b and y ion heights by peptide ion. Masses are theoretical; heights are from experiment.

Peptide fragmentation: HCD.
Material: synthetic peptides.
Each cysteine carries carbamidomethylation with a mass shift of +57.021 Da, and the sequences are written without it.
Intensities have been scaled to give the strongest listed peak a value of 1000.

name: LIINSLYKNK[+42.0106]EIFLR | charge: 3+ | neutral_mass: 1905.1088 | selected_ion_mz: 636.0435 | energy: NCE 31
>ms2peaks
175.119  230 y1+
227.175  400 b2+
435.271  70 y3+
545.324  80 y8++
626.856  260 y9++
677.398  90 y5+
683.398  90 y10++
726.914  370 y11++
783.936  500 y12++
840.478  1000 y13++
897.020  260 y14++
961.547  290 y7+
1089.641  260 y8+
1252.705  60 y9+
//

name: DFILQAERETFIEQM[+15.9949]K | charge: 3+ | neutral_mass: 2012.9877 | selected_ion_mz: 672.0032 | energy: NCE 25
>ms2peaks
147.113  40 y1+
263.103  390 b2+
294.148  20 y2+
332.670  20 y5++
376.187  300 b3+
406.205  20 y6++
422.207  30 y3+
487.259  20 b8++
489.271  80 b4+
551.249  100 y4+
551.780  40 b9++
599.300  50 y9++
602.304  50 b10++
617.329  30 b5+
663.822  80 y10++
664.333  200 y5+
675.838  20 b11++
688.366  20 b6+
699.340  270 y11++
763.369  550 y12++
811.402  140 y6+
819.911  1000 y13++
876.453  480 y14++
912.450  30 y7+
1203.600  20 b10+
1350.669  10 b11+
//

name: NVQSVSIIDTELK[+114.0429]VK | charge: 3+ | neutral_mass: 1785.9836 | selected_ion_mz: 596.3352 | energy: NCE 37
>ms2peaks
147.113  370 y1+
214.119  360 b2+
246.181  230 y2+
342.177  260 b3+
429.209  120 b4+
488.319  620 y3+
601.403  600 y4+
615.310  130 b6+
730.446  350 y5+
831.493  450 y6+
946.520  1000 y7+
1059.604  510 y8+
1259.721  120 y10+
//

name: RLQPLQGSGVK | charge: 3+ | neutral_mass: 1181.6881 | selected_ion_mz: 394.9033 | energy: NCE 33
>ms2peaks
147.113  140 y1+
199.629  60 b3++
246.181  30 y2+
248.156  10 b4++
270.192  140 b2+
303.203  40 y3+
390.235  50 y4+
398.251  1000 b3+
447.256  160 y5+
495.304  20 b4+
575.315  120 y6+
608.388  70 b5+
688.399  30 y7+
785.452  10 y8+
//